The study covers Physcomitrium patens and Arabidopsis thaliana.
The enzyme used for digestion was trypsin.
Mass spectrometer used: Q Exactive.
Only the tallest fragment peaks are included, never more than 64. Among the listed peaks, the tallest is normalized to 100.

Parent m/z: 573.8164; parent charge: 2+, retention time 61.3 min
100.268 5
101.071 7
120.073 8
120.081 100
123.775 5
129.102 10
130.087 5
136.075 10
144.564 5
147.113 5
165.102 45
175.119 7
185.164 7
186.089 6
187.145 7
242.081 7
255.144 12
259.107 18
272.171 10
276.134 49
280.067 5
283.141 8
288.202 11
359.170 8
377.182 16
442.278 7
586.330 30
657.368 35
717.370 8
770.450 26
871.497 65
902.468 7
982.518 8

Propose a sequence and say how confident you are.
FQTLAGSGIPR
P(correct): 0.99

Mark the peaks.
175.119 (y1), 272.171 (y2), 442.278 (y4), 586.330 (y6), 657.368 (y7), 770.450 (y8), 871.497 (y9), 276.134 (b2), 377.182 (b3), 255.144 (y2-NH3), 259.107 (b2-NH3), 359.170 (b3-H2O), 101.071 (immonium Q), 120.081 (immonium F)

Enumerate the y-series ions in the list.
y1, y2, y4, y6, y7, y8 and y9.

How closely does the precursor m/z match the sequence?
-0.9 ppm, based on a calculated m/z of 573.8169.

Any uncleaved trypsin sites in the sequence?
Missed sites: 0.